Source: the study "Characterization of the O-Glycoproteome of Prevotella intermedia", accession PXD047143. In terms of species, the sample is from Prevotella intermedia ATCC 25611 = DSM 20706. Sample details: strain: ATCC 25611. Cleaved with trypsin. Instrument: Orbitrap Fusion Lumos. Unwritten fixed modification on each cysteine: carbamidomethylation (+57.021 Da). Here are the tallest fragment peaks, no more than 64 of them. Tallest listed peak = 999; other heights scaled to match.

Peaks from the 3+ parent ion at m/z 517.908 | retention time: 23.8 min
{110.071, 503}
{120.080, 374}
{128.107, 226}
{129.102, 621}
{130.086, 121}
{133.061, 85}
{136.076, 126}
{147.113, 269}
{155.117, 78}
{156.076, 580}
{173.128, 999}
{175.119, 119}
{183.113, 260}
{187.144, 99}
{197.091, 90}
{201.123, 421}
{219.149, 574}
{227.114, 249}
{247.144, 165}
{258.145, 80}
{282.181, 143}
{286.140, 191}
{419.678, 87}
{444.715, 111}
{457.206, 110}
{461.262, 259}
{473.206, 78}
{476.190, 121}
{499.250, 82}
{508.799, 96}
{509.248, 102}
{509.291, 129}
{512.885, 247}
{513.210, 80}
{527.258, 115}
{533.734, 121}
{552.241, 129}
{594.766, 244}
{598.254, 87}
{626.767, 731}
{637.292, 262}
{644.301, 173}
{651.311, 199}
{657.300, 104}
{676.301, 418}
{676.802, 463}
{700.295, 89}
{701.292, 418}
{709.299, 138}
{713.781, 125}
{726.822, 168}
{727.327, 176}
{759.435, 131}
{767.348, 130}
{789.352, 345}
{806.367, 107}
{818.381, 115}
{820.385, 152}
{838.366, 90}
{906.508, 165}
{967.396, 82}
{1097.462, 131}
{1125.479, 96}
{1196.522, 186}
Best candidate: VTVGEVEHPM[Oxidation]TEAH (95%)
Modified residues: oxidation on M10 | Molecular formula: C65H102N18O24S | Theoretical neutral mass: 1550.7035 Da | Matched intensity: 51% | Bonds covered: 11 of 13 | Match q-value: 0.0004 | Measured neutral mass: 1550.702 Da | Termini: one end was not made by the enzyme | Stretches of unproven order: P9-M10, T11-E12
Peak assignments:
173.128,a2+
626.767,y11++
156.076,y1+
110.071,immonium H
676.802,y12++ isotope
201.123,b2+
701.292,y6+
676.301,y12++
637.292,y6-CH4SO+
183.113,b2-H2O+
227.114,y2+
594.766,y11-CH4SO++
286.140,int VGE
727.327,y13++ isotope
644.301,y12-CH4SO++
726.822,y13++
282.181,b3-H2O+
533.734,y9++
457.206,y4+
419.678,y7++
598.254,y10++
967.396,y8+
258.145,int TVG